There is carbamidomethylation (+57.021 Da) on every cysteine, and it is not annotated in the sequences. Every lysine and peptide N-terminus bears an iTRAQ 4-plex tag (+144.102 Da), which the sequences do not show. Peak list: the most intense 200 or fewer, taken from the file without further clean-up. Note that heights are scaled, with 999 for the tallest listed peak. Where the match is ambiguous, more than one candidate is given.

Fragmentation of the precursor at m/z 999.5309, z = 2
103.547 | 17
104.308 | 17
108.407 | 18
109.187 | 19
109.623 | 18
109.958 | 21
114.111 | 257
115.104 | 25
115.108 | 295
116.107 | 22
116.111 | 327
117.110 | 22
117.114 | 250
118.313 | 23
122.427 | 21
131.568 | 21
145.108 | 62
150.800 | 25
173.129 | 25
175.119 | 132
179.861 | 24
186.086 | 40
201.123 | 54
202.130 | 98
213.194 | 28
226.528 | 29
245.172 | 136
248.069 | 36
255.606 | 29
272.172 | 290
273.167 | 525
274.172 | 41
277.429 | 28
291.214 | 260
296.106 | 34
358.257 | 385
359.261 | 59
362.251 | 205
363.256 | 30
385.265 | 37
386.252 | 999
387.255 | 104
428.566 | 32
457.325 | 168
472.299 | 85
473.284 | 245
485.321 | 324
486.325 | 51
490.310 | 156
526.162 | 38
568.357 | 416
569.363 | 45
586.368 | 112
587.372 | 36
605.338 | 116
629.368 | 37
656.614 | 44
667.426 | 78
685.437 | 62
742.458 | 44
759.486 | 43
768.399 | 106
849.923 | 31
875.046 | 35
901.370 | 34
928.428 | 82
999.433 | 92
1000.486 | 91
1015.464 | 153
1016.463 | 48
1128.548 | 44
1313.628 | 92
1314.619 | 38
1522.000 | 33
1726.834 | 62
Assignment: GALVTVGQLSCYDQAK 0.99
PTMs: only the fixed ones
Formula: C81[13C]6H144N22[15N]2O27S
Calculated mass: 1997.0495 Da
Intensity explained: 83%
Measured neutral mass: 1997.047 Da
Residues the ladder does not order: none
Fragment ions: 114.111 [reporter] | 115.104 [reporter] | 115.108 [reporter] | 116.107 [reporter] | 116.111 [reporter] | 117.110 [reporter] | 117.114 [reporter] | 145.108 [cleaved tag] | 173.129 [internal-VT-CO] | 186.086 [internal-GQ] | 201.123 [internal-VT] | 202.130 [b1] | 245.172 [a2] | 248.069 [internal-SC] | 273.167 [b2] | 274.172 [b2 iso1] | 291.214 [y1] | 358.257 [a3] | 359.261 [a3 iso1] | 362.251 [y2] | 363.256 [y2 iso1] | 386.252 [b3] | 387.255 [b3 iso1] | 457.325 [a4] | 472.299 [y3-H2O] | 473.284 [y3-NH3] | 485.321 [b4] | 486.325 [b4 iso1] | 490.310 [y3] | 526.162 [internal-SCYD] | 568.357 [b5-H2O] | 569.363 [b5-H2O iso1] | 586.368 [b5] | 587.372 [b5 iso1] | 605.338 [y4] | 667.426 [b6-H2O] | 685.437 [b6] | 742.458 [b7] | 768.399 [y5] | 928.428 [y6] | 1015.464 [y7] | 1016.463 [y7 iso1] | 1128.548 [y8] | 1313.628 [y10]

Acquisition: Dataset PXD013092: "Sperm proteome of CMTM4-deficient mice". Sample source (organism): Mus musculus. Experimental condition: material: sperm; itraq mix: Cmtm4 knockout and wild type. The protein sample was treated with trypsin for digestion. The instrument was Q Exactive.